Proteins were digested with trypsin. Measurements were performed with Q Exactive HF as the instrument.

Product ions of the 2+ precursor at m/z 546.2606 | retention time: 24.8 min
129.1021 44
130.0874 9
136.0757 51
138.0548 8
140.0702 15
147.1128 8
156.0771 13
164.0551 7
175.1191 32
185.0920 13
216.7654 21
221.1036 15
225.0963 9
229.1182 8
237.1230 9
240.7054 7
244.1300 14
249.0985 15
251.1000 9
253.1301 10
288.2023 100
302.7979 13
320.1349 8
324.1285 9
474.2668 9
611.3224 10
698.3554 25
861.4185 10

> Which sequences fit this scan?
ETYSHADIR
Assignment confidence: secure, 99%

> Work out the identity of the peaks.
y2 at 288.20; imm. Y at 136.08; y1 at 175.12; y6 at 698.36; y5 at 611.32; y7 at 861.42; y4 at 474.27; int. SH at 225.10; int. HAD at 324.13; int. YS at 251.10; int. DI at 229.12

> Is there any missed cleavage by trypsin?
It has none.

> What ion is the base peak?
Ion: y2. m/z: 288.2023. Corresponds to the last 2 residues (IR), charge 1+.

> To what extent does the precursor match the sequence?
The theoretical value, m/z 546.2594, yields a relative error of +2.1 ppm.

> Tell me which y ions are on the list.
y1, y2, y4, y5, y6 and y7.